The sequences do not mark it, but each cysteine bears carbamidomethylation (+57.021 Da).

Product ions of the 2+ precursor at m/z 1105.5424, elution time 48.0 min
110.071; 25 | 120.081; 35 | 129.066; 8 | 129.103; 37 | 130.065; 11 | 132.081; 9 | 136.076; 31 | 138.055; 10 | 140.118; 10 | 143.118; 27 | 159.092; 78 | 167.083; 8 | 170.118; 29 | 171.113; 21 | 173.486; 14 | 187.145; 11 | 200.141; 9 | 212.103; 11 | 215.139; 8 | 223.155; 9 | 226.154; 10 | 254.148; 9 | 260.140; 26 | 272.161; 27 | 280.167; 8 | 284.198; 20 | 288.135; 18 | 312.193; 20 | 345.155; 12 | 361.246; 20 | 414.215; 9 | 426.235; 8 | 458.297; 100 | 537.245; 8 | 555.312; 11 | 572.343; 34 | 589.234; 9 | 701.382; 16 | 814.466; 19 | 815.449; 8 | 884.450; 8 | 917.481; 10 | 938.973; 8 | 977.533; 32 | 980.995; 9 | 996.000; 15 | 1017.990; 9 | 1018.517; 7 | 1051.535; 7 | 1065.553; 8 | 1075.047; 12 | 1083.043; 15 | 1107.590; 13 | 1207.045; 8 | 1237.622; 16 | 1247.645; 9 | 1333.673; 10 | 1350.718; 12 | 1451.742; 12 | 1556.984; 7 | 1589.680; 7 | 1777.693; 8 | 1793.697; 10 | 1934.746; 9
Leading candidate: GITWGEDTLMEYLENPK(hib)K (fairly high, 85%)
Modifications: hydroxyisobutyrylation on K17 | Elemental formula: C99H152N22O33S | From protein: Cytochrome c, somatic (Cycs, P62897) | Location: 57-74 | Taxon: Mus musculus | Order taken from the database: G1-I2, W4-D7, M10-E11, K17-K18
Peak labels:
- y3, 458.297
- imm. W, 159.092
- y1-H2O, 129.103
- y4, 572.343
- y7, 977.533
- imm. Y, 136.076
- b3, 272.161
- a2, 143.118
- internal TW-CO, 260.140
- b2, 171.113
- internal PK(hib)-CO, 284.198
- y2, 361.246
- internal PK(hib), 312.193
- y6, 814.466
- internal TW, 288.135
- y9, 1237.622
- y5, 701.382
- y10, 1350.718
- internal TWG, 345.155
- y11, 1451.742
- y4-NH3, 555.312
- internal IT-CO, 187.145
- internal NP, 212.103
- y10-NH3, 1333.673
- b3-H2O, 254.148
- internal NPK(hib), 426.235
- internal IT, 215.139

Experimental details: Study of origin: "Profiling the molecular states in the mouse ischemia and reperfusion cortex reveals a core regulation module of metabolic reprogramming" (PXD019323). Biological source: Mus musculus. Proteins were cut into peptides with trypsin. Which instrument and fragmentation? Q Exactive Plus and HCD.